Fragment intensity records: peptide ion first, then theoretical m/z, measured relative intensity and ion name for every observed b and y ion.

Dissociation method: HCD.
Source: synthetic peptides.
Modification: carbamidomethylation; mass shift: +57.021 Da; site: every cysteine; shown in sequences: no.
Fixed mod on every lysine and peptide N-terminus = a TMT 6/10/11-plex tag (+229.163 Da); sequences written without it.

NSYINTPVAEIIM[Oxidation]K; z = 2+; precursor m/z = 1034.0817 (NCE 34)
344.213	40	b_1
376.276	60	y_1
431.245	45	b_2
523.311	25	y_2
594.308	90	b_3
636.395	15	y_3
707.393	75	b_4
749.479	10	y_4
821.435	65	b_5
922.483	100	b_6
949.559	10	y_6
1118.604	15	b_8
1145.680	35	y_8
1189.641	10	b_9
1246.728	10	y_9
1318.684	15	b_10
1360.771	10	y_10
1431.768	10	b_11
1544.852	5	b_12

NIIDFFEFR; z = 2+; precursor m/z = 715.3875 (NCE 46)
175.119	71	y_1
322.187	80	y_2
344.213	100	b_1
373.187	2	y_5^2
451.230	4	y_3
457.297	53	b_2
570.381	16	b_3
598.298	5	y_4
685.408	93	b_4
745.367	34	y_5
832.477	12	b_5
860.394	4	y_6
973.478	2	y_7
979.545	2	b_6
1086.562	1	y_8

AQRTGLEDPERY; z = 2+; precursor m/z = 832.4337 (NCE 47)
182.081	8	y_1
301.207	32	b_1
338.182	40	y_2
429.266	22	b_2
467.225	4	y_3
493.285	7	b_7^2
550.799	8	b_8^2
564.278	100	y_4
585.367	7	b_3
686.415	4	b_4
985.563	18	b_7
1100.590	35	b_8

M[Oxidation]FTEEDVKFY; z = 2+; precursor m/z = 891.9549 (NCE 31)
377.206	24	b_1
524.274	10	b_2
625.322	6	b_3
686.407	44	y_3
727.884	29	b_8^2
754.364	8	b_4
785.476	100	y_4
801.418	25	b_9^2
900.503	24	y_5
998.434	28	b_6
1029.545	25	y_6
1097.502	8	b_7
1158.588	33	y_7
1259.636	30	y_8
1406.704	36	y_9

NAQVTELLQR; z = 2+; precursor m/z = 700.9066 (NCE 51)
175.119	58	y_1
303.178	9	y_2
344.213	69	b_1
415.250	64	b_2
416.262	10	y_3
529.346	7	y_4
543.309	100	b_3
642.377	26	b_4
658.388	2	y_5
743.425	14	b_5
759.436	2	y_6
872.468	7	b_6

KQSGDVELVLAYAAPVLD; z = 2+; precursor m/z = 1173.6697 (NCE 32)
247.129	8	y_2
346.197	1	y_3
443.250	33	y_4
514.287	8	y_5
587.428	2	b_1
707.919	88	b_9^2
715.487	2	b_2
764.461	84	b_10^2
799.980	100	b_11^2
881.511	21	b_12^2
917.030	19	b_13^2
952.548	6	b_14^2
974.567	6	b_5
1073.635	2	b_6
1202.678	4	b_7
1315.762	5	b_8
1414.831	7	b_9
1527.915	4	b_10
1598.952	4	b_11
1762.015	2	b_12
1833.052	2	b_13
1904.089	2	b_14

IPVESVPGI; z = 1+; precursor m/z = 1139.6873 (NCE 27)
286.176	4	y_3
343.254	28	b_1
440.307	1	b_2
539.375	6	b_3
668.418	13	b_4
755.450	27	b_5
797.440	12	y_8
854.518	100	b_6
951.571	2	b_7
1008.593	2	b_8

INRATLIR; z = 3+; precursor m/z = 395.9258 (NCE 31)
175.119	100	y_1
288.203	19	y_2
307.203	21	b_3^2
343.254	20	b_1
365.240	15	y_6^2
393.245	22	b_5^2
401.287	20	y_3
422.262	14	y_7^2
449.787	53	b_6^2
457.297	16	b_2
502.335	29	y_4
506.329	26	b_7^2
573.372	28	y_5
729.473	4	y_6
898.567	9	b_6

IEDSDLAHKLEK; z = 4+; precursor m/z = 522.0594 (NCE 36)
343.254	9	b_1
371.578	49	y_5^3
376.276	21	y_1
395.257	13	y_6^3
432.952	13	y_7^3
471.294	1	y_8^3
472.297	11	b_2
488.334	83	y_4^2
489.945	16	b_9^3
500.305	6	y_9^3
505.318	24	y_2
527.640	4	b_10^3
555.785	7	b_8^2
556.863	86	y_5^2
570.654	3	b_11^3
581.661	2	y_11^3
587.324	25	b_3
592.382	48	y_6^2
618.402	43	y_3
648.924	8	y_7^2
674.356	8	b_4
706.437	3	y_8^2
734.414	1	b_9^2
749.953	2	y_9^2
789.383	100	b_5
807.467	2	y_10^2
871.988	4	y_11^2
902.467	24	b_6
973.504	30	b_7

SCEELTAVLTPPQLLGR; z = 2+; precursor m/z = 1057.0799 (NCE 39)
175.119	21	y_1
232.140	11	y_2
317.202	26	b_1
345.224	10	y_3
458.309	13	y_4
477.233	16	b_2
606.275	37	b_3
683.420	13	y_6
735.318	91	b_4
780.473	100	y_7
848.402	45	b_5
881.520	27	y_8
949.450	49	b_6
994.604	33	y_9
1020.487	62	b_7
1093.673	22	y_10
1119.555	53	b_8
1164.710	27	y_11
1232.639	28	b_9
1265.758	34	y_12
1333.687	20	b_10
1378.842	23	y_13
1507.884	13	y_14
1636.927	4	y_15

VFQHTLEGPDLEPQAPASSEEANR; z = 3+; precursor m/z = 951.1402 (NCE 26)
175.119	1	y_1
329.239	1	b_1
360.199	3	y_3
371.216	2	b_4^2
421.740	9	b_5^2
478.282	3	b_6^2
480.723	6	y_9^2
489.242	2	y_4
516.241	4	y_10^2
542.803	18	b_7^2
571.314	10	b_8^2
604.366	2	b_3
618.284	1	y_5
619.840	2	b_9^2
628.797	55	y_12^2
677.354	38	b_10^2
693.318	1	y_13^2
705.316	3	y_6
733.896	23	b_11^2
741.424	5	b_4
792.348	4	y_7
798.417	100	b_12^2
842.472	4	b_5
846.943	4	b_13^2
855.900	3	y_16^2
863.385	2	y_8
884.411	3	y_17^2
910.973	12	b_14^2
946.491	14	b_15^2
955.556	5	b_6
960.438	44	y_9
1031.475	12	y_10
1084.599	9	b_7
1141.620	5	b_8
1159.534	2	y_11
1256.587	42	y_12
1353.700	1	b_10
1385.629	4	y_13
1466.784	1	b_11
1498.713	2	y_14
1595.827	9	b_12

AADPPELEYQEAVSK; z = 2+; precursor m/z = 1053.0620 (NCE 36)
301.207	10	b_1
372.244	8	b_2
376.276	7	y_1
463.308	13	y_2
487.271	100	b_3
562.376	5	y_3
584.324	2	b_4
633.413	7	y_4
762.456	5	y_5
809.930	6	y_12^2
810.419	9	b_6
890.514	4	y_6
923.504	1	b_7
1052.546	3	b_8
1053.578	30	y_7
1182.620	3	y_8
1215.609	1	b_9
1295.704	2	y_9
1424.747	1	y_10
1521.800	3	y_11
1618.853	15	y_12

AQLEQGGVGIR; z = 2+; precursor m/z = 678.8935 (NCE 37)
175.119	100	y_1
288.203	6	y_2
301.207	79	b_1
345.224	15	y_3
429.266	81	b_2
444.293	7	y_4
501.314	11	y_5
542.350	49	b_3
558.336	25	y_6
671.393	81	b_4
686.394	75	y_7
799.451	36	b_5
815.437	48	y_8
856.473	22	b_6
913.494	91	b_7
928.521	55	y_9
1012.562	38	b_8
1056.580	59	y_10
1069.584	73	b_9

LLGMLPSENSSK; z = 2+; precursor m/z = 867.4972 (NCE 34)
343.254	61	b_1
376.276	29	y_1
456.338	41	b_2
463.308	12	y_2
489.259	5	y_7^2
513.360	32	b_3
545.801	3	y_8^2
550.340	11	y_3
644.400	69	b_4
664.383	18	y_4
757.484	74	b_5
793.425	6	y_5
880.457	7	y_6
941.569	2	b_7
977.510	100	y_7
1070.612	5	b_8
1090.594	18	y_8
1184.655	3	b_9
1221.635	6	y_9
1271.687	2	b_10
1278.656	25	y_10
1358.719	2	b_11
1391.740	15	y_11